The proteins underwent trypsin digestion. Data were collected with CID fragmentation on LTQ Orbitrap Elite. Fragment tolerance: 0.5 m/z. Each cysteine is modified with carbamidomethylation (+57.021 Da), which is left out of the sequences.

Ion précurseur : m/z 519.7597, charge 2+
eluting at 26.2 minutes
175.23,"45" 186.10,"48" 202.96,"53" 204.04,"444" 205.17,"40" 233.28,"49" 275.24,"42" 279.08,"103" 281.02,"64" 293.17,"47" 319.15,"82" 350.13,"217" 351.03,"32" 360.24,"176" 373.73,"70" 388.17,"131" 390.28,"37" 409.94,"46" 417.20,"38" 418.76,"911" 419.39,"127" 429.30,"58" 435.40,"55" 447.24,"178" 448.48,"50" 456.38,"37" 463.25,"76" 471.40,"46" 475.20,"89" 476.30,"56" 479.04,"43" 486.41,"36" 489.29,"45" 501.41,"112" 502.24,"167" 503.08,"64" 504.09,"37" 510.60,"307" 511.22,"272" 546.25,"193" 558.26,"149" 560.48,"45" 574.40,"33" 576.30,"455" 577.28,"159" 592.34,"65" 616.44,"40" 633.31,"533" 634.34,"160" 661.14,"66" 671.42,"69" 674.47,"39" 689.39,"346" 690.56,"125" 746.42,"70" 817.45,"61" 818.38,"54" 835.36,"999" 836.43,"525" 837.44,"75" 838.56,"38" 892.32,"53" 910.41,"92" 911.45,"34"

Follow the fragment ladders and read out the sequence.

Converting the precursor at m/z 519.7597 (2+) to neutral mass gives 1037.505 Da.

From the C-terminus, the y series, with water plus one proton (19.018) as its origin:
y2 204.04: +185.02 = a gap that could be A + N, or G + K/Q
y3 319.15: +115.11 = D
y4 447.24: +128.09 = K/Q
y5 576.30: +129.06 = E
y6 689.39: +113.09 = L/I
y7 836.43: +147.04 = F
Between the last y ion and the whole peptide (MH+): 202.08 = a gap that could be A + M, or D + S, or T + T

Reading from the N-terminal end, the b series starts at a proton (1.007):
b2 202.96: +201.95 = a gap that could be A + M, or D + S, or T + T
b3 350.13: +147.17 = F
b4 463.25: +113.12 = L/I
b5 592.34: +129.09 = E
b7 835.36: +243.02 = a gap that could be D + K/Q, or E + N, or G + W, or R + S
b8 892.32: +56.96 = G
From the last b ion to the whole peptide (MH+, less water): 128.18 = K/Q

So far the sequence reads (201.95 Da)FLE(K/Q)DG(K/Q), with masses in place of the unread parts. Mass does not tell L from I, so L stands for either.

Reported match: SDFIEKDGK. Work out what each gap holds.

201.95: SD, 202.059 by calculation
Peptide mass: 1037.503 Da (calculated).

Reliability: secure, 99%
Assigned peaks:
mz,ion
204.04,y2 +GK
319.15,y3 +D
447.24,y4 +K
576.30,y5 +E
689.39,y6 +I
836.43,y7 +F
418.76,y7++
202.96,b2 +SD
350.13,b3 +F
463.25,b4 +I
592.34,b5 +E
835.36,b7 +KD
892.32,b8 +G
429.30,y4-H2O
558.26,y5-H2O
671.42,y6-H2O
817.45,b7-H2O
510.60,p-H2O++
351.03,b3 13C
577.28,y5 13C
690.56,y6 13C
837.44,y7 13C